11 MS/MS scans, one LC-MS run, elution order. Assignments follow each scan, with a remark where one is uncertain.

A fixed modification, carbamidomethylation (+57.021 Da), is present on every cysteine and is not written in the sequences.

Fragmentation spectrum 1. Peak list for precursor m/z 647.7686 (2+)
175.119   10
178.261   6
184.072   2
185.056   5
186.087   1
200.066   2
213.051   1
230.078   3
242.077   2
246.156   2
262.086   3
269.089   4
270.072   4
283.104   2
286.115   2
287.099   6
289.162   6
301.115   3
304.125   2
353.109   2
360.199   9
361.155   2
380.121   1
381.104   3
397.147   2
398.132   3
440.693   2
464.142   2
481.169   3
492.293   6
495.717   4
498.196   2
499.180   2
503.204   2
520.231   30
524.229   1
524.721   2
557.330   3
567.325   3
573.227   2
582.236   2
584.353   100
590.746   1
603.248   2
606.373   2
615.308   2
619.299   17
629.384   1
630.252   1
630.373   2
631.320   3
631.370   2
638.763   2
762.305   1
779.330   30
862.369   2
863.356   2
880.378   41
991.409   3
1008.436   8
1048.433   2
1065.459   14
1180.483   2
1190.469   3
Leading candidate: NN[Deamidated]GQTCVCANR
ID confidence: 99%
Also possible: -
Observed mass: 1293.523 Da; Order not shown by the fragments: none
Annotation:
880.378	y7
779.330	y6
520.231	y4
619.299	y5
1065.459	y9
175.119	y1
360.199	y3
1008.436	y8
289.162	y2
287.099	b3
270.072	b3-NH3
269.089	b3-H2O
495.717	y8-H2O^2+
230.078	b2
991.409	y8-NH3
398.132	b4-NH3
301.115	internal-N[Deamidated]GQ
262.086	internal-TC
524.721	y9-NH3^2+
582.236	y10-NH3^2+
498.196	b5-H2O
499.180	b5-NH3
1048.433	y9-NH3
503.204	y4-NH3
361.155	internal-TCV
863.356	y7-NH3
862.369	y7-H2O
1180.483	y10
638.763	p-H2O^2+
397.147	b4-H2O
440.693	y7^2+
590.746	y10^2+
186.087	internal-GQ
762.305	y6-NH3
213.051	b2-NH3
524.229	y9-H2O^2+

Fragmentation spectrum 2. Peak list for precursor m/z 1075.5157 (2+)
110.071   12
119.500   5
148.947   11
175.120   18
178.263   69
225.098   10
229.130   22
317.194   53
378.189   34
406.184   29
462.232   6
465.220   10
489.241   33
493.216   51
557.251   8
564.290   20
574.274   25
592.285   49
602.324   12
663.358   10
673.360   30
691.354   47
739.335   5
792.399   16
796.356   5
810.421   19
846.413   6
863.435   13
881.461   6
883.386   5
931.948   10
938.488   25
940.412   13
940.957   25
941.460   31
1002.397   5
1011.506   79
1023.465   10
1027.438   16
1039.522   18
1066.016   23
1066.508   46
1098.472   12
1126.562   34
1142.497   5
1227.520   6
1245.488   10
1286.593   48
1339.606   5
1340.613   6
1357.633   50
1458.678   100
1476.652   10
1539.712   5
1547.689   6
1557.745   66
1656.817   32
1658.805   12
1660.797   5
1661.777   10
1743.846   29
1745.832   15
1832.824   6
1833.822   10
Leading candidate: GPNHSVVTACSTGAHAIGDAAR at M+1
ID confidence: 99%
Also possible: -
Observed mass: 2149.017 Da (M+1 peak); Order not shown by the fragments: G1-N3, G18-D19
Annotation:
1458.678	y15
1557.745	y16
317.194	y3
493.216	b5
1357.633	y14
592.285	b6
1286.593	y13
691.354	b7
1066.508	p-NH3^2+
1126.562	y12
378.189	a4
489.241	y5
1656.817	y17
941.460	y19^2+ 13C
673.360	y7
1743.846	y18
406.184	b4
574.274	b6-H2O
938.488	y10
940.957	y19^2+
1066.016	p-H2O^2+
229.130	y2-NH3
564.290	a6
810.421	y8
1039.522	y11
175.120	y1
792.399	b8
863.435	b9
602.324	y6
110.071	imm H
1476.652	b15
663.358	a7
1833.822	b19 13C
225.098	internal-HS
1023.465	b10
931.948	y19-H2O^2+
465.220	a5
1340.613	y14-NH3
1547.689	b16
846.413	b9-NH3
881.461	y9
1832.824	b19
1660.797	b17
1339.606	b14

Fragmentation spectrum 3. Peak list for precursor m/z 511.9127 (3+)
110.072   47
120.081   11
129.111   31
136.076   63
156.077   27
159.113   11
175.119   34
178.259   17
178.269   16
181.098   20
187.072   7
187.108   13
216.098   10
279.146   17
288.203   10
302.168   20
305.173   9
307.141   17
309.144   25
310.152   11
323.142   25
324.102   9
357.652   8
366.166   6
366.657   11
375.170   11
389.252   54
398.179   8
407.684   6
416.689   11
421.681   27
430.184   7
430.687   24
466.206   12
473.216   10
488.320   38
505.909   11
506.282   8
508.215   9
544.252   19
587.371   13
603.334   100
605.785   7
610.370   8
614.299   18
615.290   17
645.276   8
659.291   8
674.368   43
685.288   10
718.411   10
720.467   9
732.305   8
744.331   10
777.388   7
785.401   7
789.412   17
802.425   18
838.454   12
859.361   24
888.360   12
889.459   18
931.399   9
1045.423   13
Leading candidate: ATHYAAEDADVTLR at M+1
ID confidence: 90%
Also possible: -
Observed mass: 1532.716 Da (M+1 peak); Order not shown by the fragments: A1-H3, A9-D10
Annotation:
136.076	imm Y
389.252	y3
110.072	imm H
488.320	y4
175.119	y1
859.361	b8
430.687	b8^2+ 13C
544.252	b5
789.412	y7
615.290	b6
1045.423	b10
505.909	p-NH3^3+
310.152	b3
288.203	y2
473.216	b4
744.331	b7
187.072	internal-DA
430.184	b8^2+

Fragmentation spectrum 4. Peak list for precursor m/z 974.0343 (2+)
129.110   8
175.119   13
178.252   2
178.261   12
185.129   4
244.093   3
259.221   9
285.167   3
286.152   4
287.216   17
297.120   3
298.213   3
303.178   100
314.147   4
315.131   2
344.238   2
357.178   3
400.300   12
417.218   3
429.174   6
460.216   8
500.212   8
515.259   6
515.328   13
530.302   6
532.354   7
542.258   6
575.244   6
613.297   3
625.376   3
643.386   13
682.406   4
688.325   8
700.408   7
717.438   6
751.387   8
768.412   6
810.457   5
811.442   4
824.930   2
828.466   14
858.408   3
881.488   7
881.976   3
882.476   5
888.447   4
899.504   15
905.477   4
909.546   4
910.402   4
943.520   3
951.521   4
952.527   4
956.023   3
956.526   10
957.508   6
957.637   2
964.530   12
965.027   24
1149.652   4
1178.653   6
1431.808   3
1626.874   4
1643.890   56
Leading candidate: IALASGASGLTVHPRPDQR at M+1
ID confidence: 90%
Also possible: -
Observed mass: 1946.054 Da (M+1 peak); Order not shown by the fragments: I1-A2, A4-V12, P14-R15, P16-D17
Annotation:
303.178	y2
1643.890	b17
965.027	p-NH3^2+
175.119	y1
964.530	p-H2O^2+
751.387	y6-NH3
768.412	y6
1178.653	b13
515.259	y4
185.129	b2
888.447	y7-NH3
905.477	y7
286.152	y2-NH3
1626.874	b17-NH3
285.167	y2-H2O
1431.808	b15
298.213	b3
244.093	internal-DQ
824.930	y16^2+

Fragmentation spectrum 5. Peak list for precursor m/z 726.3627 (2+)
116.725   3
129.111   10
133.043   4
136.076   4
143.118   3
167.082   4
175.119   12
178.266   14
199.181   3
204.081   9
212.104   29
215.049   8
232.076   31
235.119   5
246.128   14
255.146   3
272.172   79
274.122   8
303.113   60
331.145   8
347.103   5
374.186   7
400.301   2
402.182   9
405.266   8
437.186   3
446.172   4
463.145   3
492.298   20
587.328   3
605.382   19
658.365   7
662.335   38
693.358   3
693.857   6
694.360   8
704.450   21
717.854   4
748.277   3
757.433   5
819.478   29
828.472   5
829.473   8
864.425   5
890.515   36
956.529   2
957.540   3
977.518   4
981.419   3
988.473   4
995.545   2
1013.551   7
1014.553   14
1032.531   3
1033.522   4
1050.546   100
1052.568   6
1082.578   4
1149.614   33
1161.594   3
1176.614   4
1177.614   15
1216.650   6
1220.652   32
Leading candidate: CLYGQAVAGNIQR at M+2
ID confidence: 85%
Also possible: other (15%)
Observed mass: 1450.711 Da (M+2 peak); Order not shown by the fragments: C1-L2, G9-Q12
Annotation:
1177.614	y11 13C
246.128	a2
1014.553	y10 13C
175.119	y1
274.122	b2
829.473	y8 13C
1013.551	y10
658.365	y6
828.472	y8
757.433	y7
136.076	imm Y
133.043	a1
1176.614	y11
587.328	y5
957.540	y9 13C
437.186	b3
956.529	y9

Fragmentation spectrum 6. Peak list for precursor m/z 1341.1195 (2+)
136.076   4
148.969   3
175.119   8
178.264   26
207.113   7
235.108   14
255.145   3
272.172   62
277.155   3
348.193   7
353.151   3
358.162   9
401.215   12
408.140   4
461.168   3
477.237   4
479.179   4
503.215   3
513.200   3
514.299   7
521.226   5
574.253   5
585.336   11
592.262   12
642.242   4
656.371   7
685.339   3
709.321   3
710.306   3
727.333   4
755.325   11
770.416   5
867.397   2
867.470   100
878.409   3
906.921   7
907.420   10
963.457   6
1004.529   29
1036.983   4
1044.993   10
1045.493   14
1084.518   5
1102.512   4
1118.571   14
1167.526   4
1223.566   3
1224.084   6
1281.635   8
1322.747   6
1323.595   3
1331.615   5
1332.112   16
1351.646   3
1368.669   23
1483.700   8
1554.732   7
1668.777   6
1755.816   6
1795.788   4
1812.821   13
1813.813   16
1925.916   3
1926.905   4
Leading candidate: AYIEDYLGSNADSYNHPNAAIEPR at M+1
ID confidence: 99%
Also possible: -
Observed mass: 2680.224 Da (M+1 peak); Order not shown by the fragments: A1-Y2
Annotation:
867.470	y8
272.172	y2
1004.529	y9
1368.669	y12
1813.813	y17 13C
1332.112	p-NH3^2+
235.108	b2
1118.571	y10
1045.493	y19^2+ 13C
1812.821	y17
592.262	b5
401.215	y3
585.336	y5
755.325	b6
907.420	b8-H2O
1044.993	y19^2+
358.162	internal-IED
1281.635	y11
1483.700	y13
175.119	y1
207.113	a2
514.299	y4
906.921	y17^2+
656.371	y6
348.193	b3
1554.732	y14
1755.816	y16
963.457	y18^2+
1668.777	y15
521.226	internal-YIED
770.416	y7
574.253	b5-H2O
1331.615	p-H2O^2+
727.333	a6
408.140	internal-EDY
1102.512	y20^2+
1926.905	y18 13C
477.237	b4
136.076	imm Y
277.155	internal-YI
1223.566	y22^2+
255.145	y2-NH3
1925.916	y18
878.409	y16^2+
1351.646	y12-NH3

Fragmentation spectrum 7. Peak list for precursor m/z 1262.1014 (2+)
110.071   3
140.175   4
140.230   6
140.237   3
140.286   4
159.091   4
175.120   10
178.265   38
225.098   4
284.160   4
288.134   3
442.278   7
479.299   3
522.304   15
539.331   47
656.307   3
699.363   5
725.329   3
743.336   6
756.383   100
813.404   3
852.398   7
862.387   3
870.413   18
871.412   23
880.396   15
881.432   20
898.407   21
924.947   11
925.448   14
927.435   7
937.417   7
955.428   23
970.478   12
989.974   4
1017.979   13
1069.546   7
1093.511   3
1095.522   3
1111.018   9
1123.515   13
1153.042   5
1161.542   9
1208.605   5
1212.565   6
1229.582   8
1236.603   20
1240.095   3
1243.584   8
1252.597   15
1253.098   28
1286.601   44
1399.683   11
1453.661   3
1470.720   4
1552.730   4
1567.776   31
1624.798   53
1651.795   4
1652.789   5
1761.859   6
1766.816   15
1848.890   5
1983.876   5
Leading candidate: VTTWGESHGPALGCVVDGCPPGLR at M+1
ID confidence: 99%
Also possible: -
Observed mass: 2522.188 Da (M+1 peak); Order not shown by the fragments: V1-T2, G5-E6, P21-L23
Annotation:
756.383	y7
1624.798	y16
539.331	y5
1286.601	y12
1567.776	y15
1253.098	p-NH3^2+
871.412	y8
955.428	b9
898.407	b8
881.432	y17^2+
1236.603	b12
870.413	a8
1252.597	p-H2O^2+
1766.816	b17
522.304	y5-NH3
880.396	b8-H2O
925.448	y18^2+ 13C
1017.979	y20^2+
1123.515	b11
970.478	y9
924.947	y18^2+
1399.683	y13
175.120	y1
1111.018	y21^2+
1161.542	y22^2+
1229.582	y11
1069.546	y10
927.435	a9
442.278	y4
937.417	b9-H2O
1761.859	y17
743.336	b7-H2O
1652.789	b16 13C
1848.890	y18
1983.876	b19
1208.605	a12
699.363	y6
1470.720	y14
284.160	b3-H2O
225.098	internal-SH
1552.730	b15
1651.795	b16
159.091	imm W
288.134	internal-TW
656.307	b6-H2O
110.071	imm H
1095.522	a11
1453.661	b14

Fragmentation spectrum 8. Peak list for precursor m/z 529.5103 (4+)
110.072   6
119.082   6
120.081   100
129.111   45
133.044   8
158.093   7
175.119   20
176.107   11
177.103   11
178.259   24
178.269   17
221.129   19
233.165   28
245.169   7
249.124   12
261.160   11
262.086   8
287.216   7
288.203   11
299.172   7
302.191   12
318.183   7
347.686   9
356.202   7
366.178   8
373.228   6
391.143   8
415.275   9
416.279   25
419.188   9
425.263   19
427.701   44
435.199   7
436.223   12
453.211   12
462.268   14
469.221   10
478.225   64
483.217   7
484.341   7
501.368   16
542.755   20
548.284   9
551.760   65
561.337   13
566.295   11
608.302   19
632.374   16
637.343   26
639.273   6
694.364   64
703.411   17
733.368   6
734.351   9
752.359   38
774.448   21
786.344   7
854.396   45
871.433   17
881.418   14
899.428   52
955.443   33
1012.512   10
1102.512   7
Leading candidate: IDHSLEGFLFTCGPDHIR at M+1
ID confidence: 99%
Also possible: -
Observed mass: 2114.012 Da (M+1 peak); Order not shown by the fragments: I1-H3, E6-G7, P14-D15
Annotation:
120.081	imm F
551.760	y9^2+
478.225	y8^2+
694.364	y6
899.428	b8
854.396	y7
427.701	y7^2+
752.359	b7
955.443	y8
233.165	internal-FL-CO
637.343	y5
175.119	y1
542.755	y9-H2O^2+
221.129	internal-FT-CO
425.263	y3
608.302	y10^2+
871.433	a8
881.418	b8-H2O
453.211	b4
249.124	internal-FT
566.295	b5
261.160	internal-FL
288.203	y2
469.221	y8-H2O^2+
1012.512	b9
419.188	y7-NH3^2+
734.351	b7-H2O
347.686	y6^2+
548.284	b5-H2O
133.044	imm C(cam)
366.178	b3
262.086	internal-TC
158.093	y1-NH3
435.199	b4-H2O
1102.512	y9
318.183	internal-GFL
110.072	imm H

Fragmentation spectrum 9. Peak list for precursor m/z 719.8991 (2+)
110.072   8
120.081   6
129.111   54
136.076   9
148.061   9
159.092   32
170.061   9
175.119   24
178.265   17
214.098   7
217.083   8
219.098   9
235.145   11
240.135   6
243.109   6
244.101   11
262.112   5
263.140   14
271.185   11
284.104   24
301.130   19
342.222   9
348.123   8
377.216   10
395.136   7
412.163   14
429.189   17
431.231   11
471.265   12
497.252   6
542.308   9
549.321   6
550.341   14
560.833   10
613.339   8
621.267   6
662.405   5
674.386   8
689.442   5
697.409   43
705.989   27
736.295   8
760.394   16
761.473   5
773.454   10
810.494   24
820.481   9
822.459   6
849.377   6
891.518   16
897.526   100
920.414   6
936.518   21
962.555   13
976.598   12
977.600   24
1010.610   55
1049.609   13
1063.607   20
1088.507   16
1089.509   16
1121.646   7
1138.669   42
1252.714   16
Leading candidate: MGTVLYVTAEVVR at M+1
ID confidence: 70%
Also possible: other (30%)
Observed mass: 1437.784 Da (M+1 peak)
Annotation:
175.119	y1
936.518	y8
1049.609	y9
773.454	y7
136.076	imm Y
674.386	y6

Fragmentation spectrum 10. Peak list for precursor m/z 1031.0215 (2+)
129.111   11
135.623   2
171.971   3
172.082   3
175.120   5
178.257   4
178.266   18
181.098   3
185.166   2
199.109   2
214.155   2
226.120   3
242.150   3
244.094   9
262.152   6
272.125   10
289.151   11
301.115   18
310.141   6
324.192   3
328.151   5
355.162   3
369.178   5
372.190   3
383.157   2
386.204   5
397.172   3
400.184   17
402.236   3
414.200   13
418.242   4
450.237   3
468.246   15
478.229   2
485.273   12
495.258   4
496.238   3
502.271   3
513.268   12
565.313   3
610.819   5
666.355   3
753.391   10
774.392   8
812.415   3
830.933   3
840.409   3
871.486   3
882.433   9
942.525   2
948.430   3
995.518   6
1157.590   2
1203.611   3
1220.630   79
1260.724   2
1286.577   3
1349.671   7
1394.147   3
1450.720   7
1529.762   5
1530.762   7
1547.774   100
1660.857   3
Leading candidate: VGDQLPTEPQLESTFGVSR at M+1
ID confidence: 99%
Also possible: -
Observed mass: 2060.028 Da (M+1 peak); Order not shown by the fragments: V1-D3, P9-Q10, G16-V17
Annotation:
1547.774	y14
1220.630	y11
301.115	internal-GDQ
400.184	b4
468.246	internal-EPQL
414.200	internal-GDQL
485.273	a5
513.268	b5
753.391	y7
272.125	b3
244.094	internal-DQ
882.433	y8
774.392	y14^2+
1450.720	y13
1530.762	y14-H2O 13C
1349.671	y12
262.152	y2
310.141	internal-PTE-H2O
995.518	y9
175.120	y1
328.151	internal-PTE
1529.762	y14-H2O
610.819	y11^2+
495.258	b5-H2O
418.242	y4
372.190	a4
1660.857	y15
496.238	b5-NH3
226.120	internal-PQ
355.162	internal-EPQ
840.409	b8
1203.611	y11-NH3
565.313	y5
830.933	y15^2+
242.150	internal-QL
666.355	y6
812.415	a8
181.098	internal-PT-H2O
214.155	internal-QL-CO
199.109	internal-PT
383.157	b4-NH3

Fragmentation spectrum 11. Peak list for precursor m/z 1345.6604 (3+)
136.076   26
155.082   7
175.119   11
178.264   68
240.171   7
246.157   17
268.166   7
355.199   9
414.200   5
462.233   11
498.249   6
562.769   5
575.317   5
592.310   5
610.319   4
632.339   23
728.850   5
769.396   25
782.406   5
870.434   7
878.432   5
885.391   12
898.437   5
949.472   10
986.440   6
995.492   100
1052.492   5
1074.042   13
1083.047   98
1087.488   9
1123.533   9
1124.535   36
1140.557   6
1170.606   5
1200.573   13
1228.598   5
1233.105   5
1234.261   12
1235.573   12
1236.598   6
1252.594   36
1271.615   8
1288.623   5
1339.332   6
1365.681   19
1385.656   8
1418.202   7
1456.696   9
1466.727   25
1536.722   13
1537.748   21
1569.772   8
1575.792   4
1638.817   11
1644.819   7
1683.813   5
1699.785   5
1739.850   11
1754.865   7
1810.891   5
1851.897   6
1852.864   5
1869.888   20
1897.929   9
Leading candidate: GIYPEGMHTTIANALNADPGISATTATLQEPEHGLSEAR at M+1
ID confidence: 99%
Also possible: -
Observed mass: 4033.959 Da (M+1 peak); Order not shown by the fragments: G1-I2, Y3-H8, P19-I21, S36-E37
Annotation:
995.492	y9
1083.047	y21^2+
1252.594	y11
1124.535	y10
136.076	imm Y
1466.727	y13
769.396	y7
632.339	y6
1537.748	y14
1869.888	b18
1365.681	y12
246.157	y2
1074.042	y21-H2O^2+
1200.573	b11
1235.573	y11-NH3
885.391	b8
1638.817	y15
462.233	y4
175.119	y1
1739.850	y16
949.472	y18^2+
1456.696	b14
1897.929	y18
1087.488	b10
355.199	internal-PGIS
1569.772	b15
1271.615	b12
1385.656	b13
870.434	y16^2+
155.082	internal-PG
1754.865	b17
268.166	internal-PGI
986.440	b9
1140.557	y22^2+
1851.897	b18-H2O
498.249	y9^2+
1339.332	p-H2O^3+
1233.105	y24^2+
1683.813	b16
575.317	y5
1810.891	y17
728.850	b14^2+
562.769	y10^2+
1852.864	b18-NH3
898.437	y8
1288.623	y37^3+
414.200	internal-LNAD

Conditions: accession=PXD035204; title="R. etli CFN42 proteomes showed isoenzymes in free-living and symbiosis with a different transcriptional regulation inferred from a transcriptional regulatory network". Sample species: Rhizobium etli CFN 42. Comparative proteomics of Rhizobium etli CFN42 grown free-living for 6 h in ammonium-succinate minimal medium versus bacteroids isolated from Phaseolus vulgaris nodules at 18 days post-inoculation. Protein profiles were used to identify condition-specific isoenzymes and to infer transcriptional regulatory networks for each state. The protein sample was treated with trypsin for digestion. Instrument: LTQ (fragmentation by HCD).